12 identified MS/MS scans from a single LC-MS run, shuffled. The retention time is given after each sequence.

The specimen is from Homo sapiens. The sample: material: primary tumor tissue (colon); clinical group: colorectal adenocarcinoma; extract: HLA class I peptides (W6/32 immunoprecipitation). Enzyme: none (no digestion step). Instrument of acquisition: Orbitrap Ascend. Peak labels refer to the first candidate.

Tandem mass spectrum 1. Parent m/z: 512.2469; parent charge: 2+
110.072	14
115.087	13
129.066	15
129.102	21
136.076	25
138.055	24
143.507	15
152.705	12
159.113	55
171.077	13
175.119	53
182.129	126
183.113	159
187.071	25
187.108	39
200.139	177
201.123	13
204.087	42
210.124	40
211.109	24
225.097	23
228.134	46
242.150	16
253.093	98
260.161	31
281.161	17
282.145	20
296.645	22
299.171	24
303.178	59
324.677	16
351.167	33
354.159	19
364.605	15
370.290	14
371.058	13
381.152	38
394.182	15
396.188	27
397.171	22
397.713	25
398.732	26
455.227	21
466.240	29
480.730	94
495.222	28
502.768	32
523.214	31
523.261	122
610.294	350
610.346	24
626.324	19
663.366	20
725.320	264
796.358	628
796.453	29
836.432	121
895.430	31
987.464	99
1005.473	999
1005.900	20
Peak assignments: 136.076 is Y immonium | 175.119 is y1 | 187.071 is AD internal | 200.139 is a2 | 210.124 is b2-H2O | 211.109 is b2-NH3 | 228.134 is b2 | 281.161 is b3-H2O | 282.145 is b3-NH3 | 296.645 is y5-H2O++ | 299.171 is b3 | 303.178 is y2 | 354.159 is y6-H2O++ | 396.188 is b4-H2O | 397.171 is b4-NH3 | 466.240 is y3 | 523.261 is y4 | 610.294 is y5 | 725.320 is y6 | 796.358 is y7 | 895.430 is y8
Match: QVADSGYQR
Reliability: 99%
Elution time: 17.8 minutes

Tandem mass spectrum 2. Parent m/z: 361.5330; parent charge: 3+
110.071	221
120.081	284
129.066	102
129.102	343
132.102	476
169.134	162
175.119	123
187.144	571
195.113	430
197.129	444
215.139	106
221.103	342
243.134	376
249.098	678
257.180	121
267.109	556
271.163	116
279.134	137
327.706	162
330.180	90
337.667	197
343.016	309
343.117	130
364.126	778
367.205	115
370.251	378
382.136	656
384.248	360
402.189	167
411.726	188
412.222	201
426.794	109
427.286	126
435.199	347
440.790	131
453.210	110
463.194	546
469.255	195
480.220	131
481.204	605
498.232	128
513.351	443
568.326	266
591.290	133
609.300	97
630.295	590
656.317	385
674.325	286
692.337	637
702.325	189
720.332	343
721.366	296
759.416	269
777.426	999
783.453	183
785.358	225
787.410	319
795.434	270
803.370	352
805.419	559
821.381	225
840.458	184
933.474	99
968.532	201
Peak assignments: 110.071 is H immonium | 132.102 is y1 | 243.134 is y2-NH3 | 249.098 is b2-H2O | 267.109 is b2 | 364.126 is b3-H2O | 382.136 is b3 | 412.222 is b7++ | 453.210 is a4 | 463.194 is b4-H2O | 481.204 is b4 | 591.290 is b5-H2O | 609.300 is b5 | 692.337 is b6-H2O | 805.419 is b7-H2O | 933.474 is b8-H2O
Match: EHDVKTLQL
Reliability: 99%
Elution time: 51.6 minutes

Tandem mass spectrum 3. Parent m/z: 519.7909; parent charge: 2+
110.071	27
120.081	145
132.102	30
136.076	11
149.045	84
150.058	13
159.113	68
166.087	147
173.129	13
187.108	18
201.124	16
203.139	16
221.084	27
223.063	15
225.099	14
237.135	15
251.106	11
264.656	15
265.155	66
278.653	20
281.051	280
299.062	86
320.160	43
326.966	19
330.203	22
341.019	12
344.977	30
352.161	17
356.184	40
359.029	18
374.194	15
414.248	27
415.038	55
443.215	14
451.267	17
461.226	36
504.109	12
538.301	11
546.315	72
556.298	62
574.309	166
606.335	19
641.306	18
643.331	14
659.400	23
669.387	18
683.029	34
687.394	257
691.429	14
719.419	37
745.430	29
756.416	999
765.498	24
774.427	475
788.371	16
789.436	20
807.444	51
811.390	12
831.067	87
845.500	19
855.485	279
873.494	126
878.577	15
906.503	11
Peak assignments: 110.071 is H immonium | 120.081 is F immonium | 159.113 is SV-CO internal | 166.087 is y1 | 173.129 is SL-CO internal | 187.108 is SV internal | 201.124 is SL internal | 225.099 is HS internal | 237.135 is b2 | 265.155 is y2 | 278.653 is b5-H2O++ | 356.184 is b3-H2O | 374.194 is b3 | 443.215 is b4-H2O | 451.267 is HSLL internal | 461.226 is b4 | 546.315 is a5 | 556.298 is b5-H2O | 574.309 is b5 | 659.400 is a6 | 669.387 is b6-H2O | 687.394 is b6 | 756.416 is b7-H2O | 774.427 is b7 | 845.500 is a8 | 855.485 is b8-H2O | 873.494 is b8
Match: HVHSLLSVF
Reliability: 99%
Elution time: 90.4 minutes

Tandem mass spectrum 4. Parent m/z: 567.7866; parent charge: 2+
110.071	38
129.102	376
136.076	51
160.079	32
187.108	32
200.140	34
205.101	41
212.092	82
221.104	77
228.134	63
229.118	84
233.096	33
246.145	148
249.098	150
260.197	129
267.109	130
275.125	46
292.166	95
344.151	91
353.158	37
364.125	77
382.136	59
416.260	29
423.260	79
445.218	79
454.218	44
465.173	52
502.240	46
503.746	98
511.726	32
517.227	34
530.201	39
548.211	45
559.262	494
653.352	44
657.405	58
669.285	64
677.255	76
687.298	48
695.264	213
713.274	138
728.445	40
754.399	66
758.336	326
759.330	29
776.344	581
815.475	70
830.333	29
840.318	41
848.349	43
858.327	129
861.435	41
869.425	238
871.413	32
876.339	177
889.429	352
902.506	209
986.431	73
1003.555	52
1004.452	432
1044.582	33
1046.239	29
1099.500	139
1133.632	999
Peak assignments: 110.071 is H immonium | 228.134 is y2-H2O | 229.118 is y2-NH3 | 246.145 is y2 | 275.125 is b2 | 344.151 is b6-H2O++ | 353.158 is b6++ | 445.218 is b8++ | 502.240 is b9++ | 517.227 is b4 | 687.298 is b6-H2O | 758.336 is b7-H2O | 776.344 is b7 | 861.435 is a8 | 871.413 is b8-H2O | 889.429 is b8
Match: HHNQSTAINL
Reliability: 99%
Probably mixed in: EHDTTEYKL (2+, m/z 568.27): 260.197 is y2 | 267.109 is b2 | 382.136 is b3 | 423.260 is y3 | 653.352 is y5 | 713.274 is b6 | 754.399 is y6 | 869.425 is y7 | 876.339 is b7
Elution time: 38.6 minutes

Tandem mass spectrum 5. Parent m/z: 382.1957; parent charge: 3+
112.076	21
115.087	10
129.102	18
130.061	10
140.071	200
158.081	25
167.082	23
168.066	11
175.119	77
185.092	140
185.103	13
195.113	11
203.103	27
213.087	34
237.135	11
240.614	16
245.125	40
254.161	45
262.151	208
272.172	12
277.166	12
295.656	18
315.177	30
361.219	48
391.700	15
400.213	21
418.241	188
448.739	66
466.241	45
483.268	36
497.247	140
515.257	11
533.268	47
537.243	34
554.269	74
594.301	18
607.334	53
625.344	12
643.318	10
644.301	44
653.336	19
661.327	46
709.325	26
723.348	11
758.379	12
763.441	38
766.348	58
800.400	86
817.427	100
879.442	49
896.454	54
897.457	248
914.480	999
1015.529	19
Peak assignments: 175.119 is y1 | 203.103 is a2 | 213.087 is b2-H2O | 245.125 is y2-NH3 | 254.161 is PR internal | 262.151 is y2 | 361.219 is y3 | 400.213 is y7-H2O++ | 418.241 is y4 | 448.739 is y8-H2O++ | 466.241 is b4-H2O | 483.268 is TPRQ internal | 497.247 is PRQD internal | 515.257 is y5-H2O | 533.268 is y5 | 554.269 is PRQDG internal | 594.301 is b5-H2O | 643.318 is y6-H2O | 644.301 is y6-NH3 | 653.336 is PRQDGV internal | 661.327 is y6 | 709.325 is b6-H2O | 766.348 is b7-H2O | 800.400 is y7-NH3 | 817.427 is y7 | 897.457 is y8-NH3 | 914.480 is y8 | 1015.529 is y9
Match: ETPRQDGVSR
Reliability: 99%
Elution time: 11.4 minutes

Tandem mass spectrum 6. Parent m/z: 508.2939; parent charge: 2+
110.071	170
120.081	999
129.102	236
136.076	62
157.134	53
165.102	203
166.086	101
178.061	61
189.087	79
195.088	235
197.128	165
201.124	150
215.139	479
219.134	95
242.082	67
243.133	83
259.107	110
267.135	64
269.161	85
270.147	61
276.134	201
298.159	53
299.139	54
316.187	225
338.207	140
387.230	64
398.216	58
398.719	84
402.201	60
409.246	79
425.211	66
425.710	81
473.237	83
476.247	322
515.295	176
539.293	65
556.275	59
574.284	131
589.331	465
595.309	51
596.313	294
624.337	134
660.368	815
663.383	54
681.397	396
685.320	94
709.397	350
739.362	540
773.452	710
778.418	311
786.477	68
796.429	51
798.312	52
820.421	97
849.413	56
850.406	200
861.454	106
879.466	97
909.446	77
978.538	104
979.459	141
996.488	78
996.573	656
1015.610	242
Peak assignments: 129.102 is y1-H2O | 215.139 is a2 | 243.133 is b2 | 338.207 is b3-H2O | 387.230 is y7++ | 409.246 is b4-H2O | 476.247 is y4 | 589.331 is y5 | 660.368 is y6 | 773.452 is y7
Match: EIIAINNTK
Reliability: 99%
Elution time: 45.6 minutes

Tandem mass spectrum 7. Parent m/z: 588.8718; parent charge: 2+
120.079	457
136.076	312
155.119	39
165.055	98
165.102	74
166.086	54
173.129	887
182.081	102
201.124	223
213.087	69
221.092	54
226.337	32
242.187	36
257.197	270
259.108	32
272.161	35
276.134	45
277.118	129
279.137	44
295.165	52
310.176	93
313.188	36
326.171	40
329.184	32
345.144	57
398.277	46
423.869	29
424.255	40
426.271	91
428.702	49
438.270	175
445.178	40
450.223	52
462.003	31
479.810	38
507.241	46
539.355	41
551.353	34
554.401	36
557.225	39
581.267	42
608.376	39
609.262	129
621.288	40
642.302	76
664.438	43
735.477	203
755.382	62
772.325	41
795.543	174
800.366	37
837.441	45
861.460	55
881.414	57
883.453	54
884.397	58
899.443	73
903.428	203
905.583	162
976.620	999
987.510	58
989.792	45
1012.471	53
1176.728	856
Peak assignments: 136.076 is Y immonium | 173.129 is a2 | 182.081 is y1 | 201.124 is b2 | 242.187 is IK internal | 257.197 is KK internal | 272.161 is b3 | 310.176 is y2 | 313.188 is AGLA internal | 329.184 is b4 | 424.255 is b5-H2O | 438.270 is y3 | 551.353 is y4 | 608.376 is b7-H2O | 664.438 is y5 | 735.477 is y6 | 905.583 is y8 | 976.620 is y9 | 1176.728 is p
Match: TVAGLALIKKY
Reliability: 99%
Elution time: 74.6 minutes

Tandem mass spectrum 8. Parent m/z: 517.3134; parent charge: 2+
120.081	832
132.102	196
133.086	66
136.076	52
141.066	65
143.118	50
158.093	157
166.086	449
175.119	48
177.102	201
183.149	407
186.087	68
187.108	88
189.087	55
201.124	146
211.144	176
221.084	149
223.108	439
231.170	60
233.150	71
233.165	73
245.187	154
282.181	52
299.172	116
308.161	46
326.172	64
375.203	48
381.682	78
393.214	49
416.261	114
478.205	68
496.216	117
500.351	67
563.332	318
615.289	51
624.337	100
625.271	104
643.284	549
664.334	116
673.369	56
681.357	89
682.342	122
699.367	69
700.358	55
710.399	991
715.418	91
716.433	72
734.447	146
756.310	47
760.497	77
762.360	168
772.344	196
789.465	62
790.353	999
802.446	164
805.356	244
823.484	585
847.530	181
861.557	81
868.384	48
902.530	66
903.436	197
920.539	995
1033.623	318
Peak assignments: 120.081 is F immonium | 158.093 is y1-NH3 | 175.119 is y1 | 183.149 is a2 | 211.144 is b2 | 416.261 is y4 | 563.332 is y5 | 710.399 is y6 | 823.484 is y7 | 920.539 is y8 | 1033.623 is p
Match: LPIFFGALR
Reliability: 99%
Probably mixed in: EHSAAFFLL (2+, m/z 517.77): 132.102 is y1 | 245.187 is y2 | 496.216 is b5 | 643.284 is b6 | 790.353 is b7 | 903.436 is b8
Elution time: 113.0 minutes

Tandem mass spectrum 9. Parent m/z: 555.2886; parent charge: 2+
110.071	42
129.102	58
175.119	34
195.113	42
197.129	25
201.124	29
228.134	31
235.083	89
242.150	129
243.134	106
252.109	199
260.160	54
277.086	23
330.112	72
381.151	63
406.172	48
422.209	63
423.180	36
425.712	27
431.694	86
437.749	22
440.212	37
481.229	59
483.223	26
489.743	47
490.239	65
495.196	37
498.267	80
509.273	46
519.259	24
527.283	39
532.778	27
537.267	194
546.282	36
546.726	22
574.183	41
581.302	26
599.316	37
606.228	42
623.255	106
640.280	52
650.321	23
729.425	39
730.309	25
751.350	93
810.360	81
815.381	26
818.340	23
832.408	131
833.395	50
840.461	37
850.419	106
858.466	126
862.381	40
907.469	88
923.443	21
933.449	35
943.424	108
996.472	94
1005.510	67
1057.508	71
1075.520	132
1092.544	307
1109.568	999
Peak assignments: 110.071 is H immonium | 235.083 is b2-NH3 | 242.150 is y2-H2O | 243.134 is y2-NH3 | 252.109 is b2 | 260.160 is y2 | 381.151 is b3 | 425.712 is b7++ | 481.229 is b8-NH3++ | 489.743 is b8++ | 495.196 is b4 | 498.267 is y8++ | 546.282 is p-H2O++ | 606.228 is b5-NH3 | 623.255 is b5 | 729.425 is y6 | 751.350 is b6 | 832.408 is b7-H2O | 833.395 is b7-NH3 | 840.461 is y7-H2O | 850.419 is b7 | 858.466 is y7 | 1109.568 is p
Match: NHENQKVQL
Reliability: 99%
Elution time: 26.3 minutes

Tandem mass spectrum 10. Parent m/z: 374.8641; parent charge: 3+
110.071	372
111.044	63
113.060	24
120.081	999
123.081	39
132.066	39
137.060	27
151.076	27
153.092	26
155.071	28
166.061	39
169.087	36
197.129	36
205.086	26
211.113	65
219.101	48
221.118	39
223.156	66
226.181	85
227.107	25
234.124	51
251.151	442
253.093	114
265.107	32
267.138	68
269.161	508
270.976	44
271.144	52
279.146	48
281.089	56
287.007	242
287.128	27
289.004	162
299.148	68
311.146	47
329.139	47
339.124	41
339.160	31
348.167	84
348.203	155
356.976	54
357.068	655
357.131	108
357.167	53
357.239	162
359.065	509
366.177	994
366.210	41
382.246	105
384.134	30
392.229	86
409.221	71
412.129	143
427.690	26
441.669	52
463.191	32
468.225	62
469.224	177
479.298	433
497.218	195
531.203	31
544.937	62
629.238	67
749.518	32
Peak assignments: 110.071 is H immonium | 120.081 is F immonium | 223.156 is a2 | 251.151 is b2 | 253.093 is HD internal | 269.161 is y2 | 348.167 is b3-H2O | 348.203 is PLH internal | 366.177 is b3 | 382.246 is y3 | 384.134 is HDM internal | 469.224 is a4 | 479.298 is y4 | 497.218 is b4 | 531.203 is HDMF internal
Match: IHDMFPLHL
Reliability: 99%
Elution time: 99.1 minutes

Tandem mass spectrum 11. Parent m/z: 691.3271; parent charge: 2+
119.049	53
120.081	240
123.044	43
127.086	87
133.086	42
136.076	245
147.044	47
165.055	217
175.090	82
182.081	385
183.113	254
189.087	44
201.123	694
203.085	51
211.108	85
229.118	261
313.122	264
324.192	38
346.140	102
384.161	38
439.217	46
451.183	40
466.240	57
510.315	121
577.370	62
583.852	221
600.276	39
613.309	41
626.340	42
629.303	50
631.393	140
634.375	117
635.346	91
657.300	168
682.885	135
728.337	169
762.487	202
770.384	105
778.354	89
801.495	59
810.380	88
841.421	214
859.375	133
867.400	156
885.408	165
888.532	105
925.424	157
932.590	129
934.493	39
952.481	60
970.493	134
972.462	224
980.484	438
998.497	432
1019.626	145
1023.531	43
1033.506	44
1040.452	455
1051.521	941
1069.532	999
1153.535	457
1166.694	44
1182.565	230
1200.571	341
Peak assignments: 120.081 is F immonium | 136.076 is Y immonium | 175.090 is AM-CO internal | 182.081 is y1 | 201.123 is a2 | 203.085 is AM internal | 211.108 is b2-H2O | 229.118 is b2 | 313.122 is y2 | 324.192 is b3-H2O | 384.161 is y3 | 439.217 is b4-H2O | 778.354 is y7 | 810.380 is b7-H2O | 867.400 is b8-H2O | 885.408 is b8 | 925.424 is y8 | 970.493 is a9 | 980.484 is b9-H2O | 998.497 is b9 | 1040.452 is y9 | 1051.521 is b10-H2O | 1069.532 is b10 | 1153.535 is y10 | 1182.565 is b11-H2O | 1200.571 is b11
Match: EVIDFSHGLAMY
Reliability: 99%
Elution time: 105.7 minutes

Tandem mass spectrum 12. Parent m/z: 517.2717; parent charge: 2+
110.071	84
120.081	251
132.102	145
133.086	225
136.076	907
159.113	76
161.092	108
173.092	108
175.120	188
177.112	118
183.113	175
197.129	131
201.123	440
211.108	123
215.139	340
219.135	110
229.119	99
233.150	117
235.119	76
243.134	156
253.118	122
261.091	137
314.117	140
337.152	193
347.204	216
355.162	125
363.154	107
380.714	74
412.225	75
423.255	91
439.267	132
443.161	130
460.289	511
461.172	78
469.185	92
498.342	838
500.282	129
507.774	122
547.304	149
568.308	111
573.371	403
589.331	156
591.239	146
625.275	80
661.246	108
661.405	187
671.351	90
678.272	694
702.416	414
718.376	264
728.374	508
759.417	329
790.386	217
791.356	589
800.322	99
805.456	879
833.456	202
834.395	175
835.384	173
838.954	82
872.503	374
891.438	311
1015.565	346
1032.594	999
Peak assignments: 173.092 is a2 | 175.120 is y1 | 314.117 is b3-H2O | 347.204 is y3 | 443.161 is b4-H2O | 460.289 is y4 | 461.172 is b4 | 573.371 is y5 | 702.416 is y6 | 833.456 is y7
Match: EAMEILTAR
Reliability: 99%
Elution time: 63.8 minutes